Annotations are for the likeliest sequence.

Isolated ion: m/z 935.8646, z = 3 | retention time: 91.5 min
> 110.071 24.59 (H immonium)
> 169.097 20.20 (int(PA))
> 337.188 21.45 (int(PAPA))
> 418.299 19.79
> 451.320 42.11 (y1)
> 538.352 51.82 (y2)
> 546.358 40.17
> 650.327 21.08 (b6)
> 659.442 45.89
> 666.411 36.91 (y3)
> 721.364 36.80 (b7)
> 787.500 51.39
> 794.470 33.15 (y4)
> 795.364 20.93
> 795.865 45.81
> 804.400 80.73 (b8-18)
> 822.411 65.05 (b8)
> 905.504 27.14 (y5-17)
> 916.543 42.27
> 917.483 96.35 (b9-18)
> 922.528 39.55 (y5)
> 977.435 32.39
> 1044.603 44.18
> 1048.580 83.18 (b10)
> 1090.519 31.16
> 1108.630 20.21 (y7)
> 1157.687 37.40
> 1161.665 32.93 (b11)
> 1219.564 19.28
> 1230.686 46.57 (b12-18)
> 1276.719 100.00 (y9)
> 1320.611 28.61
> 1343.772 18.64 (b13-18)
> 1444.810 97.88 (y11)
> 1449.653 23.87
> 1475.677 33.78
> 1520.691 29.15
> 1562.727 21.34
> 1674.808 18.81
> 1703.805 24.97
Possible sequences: {"HAAQELATLLLSLPAPASVQQQSK[+304.2071]": "99%"}
Modifications: a TMTpro tag on K24 | Monoisotopic mass: 2804.5721 Da | Share of listed intensity explained: 62% | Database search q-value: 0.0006 | Protein: E3 ubiquitin-protein ligase UBR4 (Ubr4, Q2TL32) | Protein positions: 2503-2526 | Taxon: Rattus norvegicus

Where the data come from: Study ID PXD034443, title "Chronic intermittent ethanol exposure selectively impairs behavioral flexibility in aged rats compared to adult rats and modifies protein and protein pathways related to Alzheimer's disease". Organism(s): Rattus norvegicus. Recorded for this sample: material: hippocampus; time: young adult (8 weeks old at start); tmt mix: ethanol gavage and water gavage rats; fraction: 14. The digest was prepared with trypsin. Mass spectrometer: Q Exactive HF.